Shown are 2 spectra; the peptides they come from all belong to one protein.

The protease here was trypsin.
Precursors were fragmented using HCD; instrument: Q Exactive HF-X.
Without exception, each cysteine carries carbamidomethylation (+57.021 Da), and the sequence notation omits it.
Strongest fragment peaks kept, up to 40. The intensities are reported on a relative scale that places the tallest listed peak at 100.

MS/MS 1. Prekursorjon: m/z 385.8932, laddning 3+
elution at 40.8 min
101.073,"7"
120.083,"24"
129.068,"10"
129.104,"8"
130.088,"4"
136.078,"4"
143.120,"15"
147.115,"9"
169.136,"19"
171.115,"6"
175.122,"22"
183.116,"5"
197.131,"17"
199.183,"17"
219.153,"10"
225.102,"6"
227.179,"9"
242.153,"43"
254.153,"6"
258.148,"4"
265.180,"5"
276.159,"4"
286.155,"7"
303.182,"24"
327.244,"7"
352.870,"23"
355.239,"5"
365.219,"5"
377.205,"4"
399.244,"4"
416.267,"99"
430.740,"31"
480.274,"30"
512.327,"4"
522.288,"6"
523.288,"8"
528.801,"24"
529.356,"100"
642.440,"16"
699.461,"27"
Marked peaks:
175.122 y1+
365.219 y6++
430.740 y7++
480.274 y8++
528.801 y9++
352.870 y9+++
197.131 b2+
169.136 a2+
Call: VPVMAMVRPR (prob. 99%)

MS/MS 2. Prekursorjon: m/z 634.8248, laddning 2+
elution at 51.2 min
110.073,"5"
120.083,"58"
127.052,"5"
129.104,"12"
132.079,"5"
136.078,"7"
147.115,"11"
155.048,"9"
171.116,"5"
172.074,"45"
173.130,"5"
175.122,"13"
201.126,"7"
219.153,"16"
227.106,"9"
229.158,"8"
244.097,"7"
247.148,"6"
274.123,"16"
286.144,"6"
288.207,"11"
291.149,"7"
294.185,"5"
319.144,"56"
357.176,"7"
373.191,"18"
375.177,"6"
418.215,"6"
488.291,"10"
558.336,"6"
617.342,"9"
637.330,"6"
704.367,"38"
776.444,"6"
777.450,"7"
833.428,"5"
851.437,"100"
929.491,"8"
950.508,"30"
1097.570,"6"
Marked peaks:
175.122 y1+
288.207 y2+
488.291 y4+
704.367 y6+
851.437 y7+
950.508 y8+
1097.570 y9+
172.074 b2+
319.144 b3+
418.215 b4+
833.428 y7-H2O+
155.048 b2-NH3+
291.149 a3+
219.153 int. FV-CO
247.148 int. FV
120.083 imm. F
Call: GNFVFSEAELR (prob. 99%)

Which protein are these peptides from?
PF03932 family protein CutC (cutC, A0A1D2LQ14, Brochothrix thermosphacta).

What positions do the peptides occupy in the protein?
VPVMAMVRPR (54-63), GNFVFSEAELR (65-75).

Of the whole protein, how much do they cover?
21 out of 207 residues (10%).